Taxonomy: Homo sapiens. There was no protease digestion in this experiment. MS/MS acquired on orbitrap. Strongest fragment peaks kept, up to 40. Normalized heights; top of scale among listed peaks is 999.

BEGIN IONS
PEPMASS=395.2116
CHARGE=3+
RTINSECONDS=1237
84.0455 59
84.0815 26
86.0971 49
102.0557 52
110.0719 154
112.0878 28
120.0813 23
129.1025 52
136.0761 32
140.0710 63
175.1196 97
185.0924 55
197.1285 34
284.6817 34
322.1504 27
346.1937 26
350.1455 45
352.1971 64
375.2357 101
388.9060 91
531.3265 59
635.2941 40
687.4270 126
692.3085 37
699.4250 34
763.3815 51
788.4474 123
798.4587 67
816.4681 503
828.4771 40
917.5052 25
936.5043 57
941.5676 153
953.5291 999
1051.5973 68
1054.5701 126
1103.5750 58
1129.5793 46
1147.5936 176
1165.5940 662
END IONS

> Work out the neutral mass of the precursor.
1182.613 Da; that is (m/z − 1.00728) times 3.

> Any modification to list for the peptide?
None to report.

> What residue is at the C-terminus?
Arginine (R).

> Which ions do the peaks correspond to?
{"y1": 175.1196, "y3": 375.2357, "y5": 531.3265, "y6": 687.4270, "y7": 816.4681, "y8": 953.5291, "y9": 1054.5701, "y9+++": 352.1971, "y7-H2O": 798.4587, "y8-NH3": 936.5043, "b3-H2O": 350.1455, "b5-H2O": 635.2941, "b6-H2O": 692.3085, "a1": 102.0557, "imm. E-H2O": 84.0455, "imm. L/I": 86.0971, "imm. H": 110.0719, "imm. R-NH3": 112.0878}

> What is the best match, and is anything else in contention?
ETHERGVSIR
Probability: 99%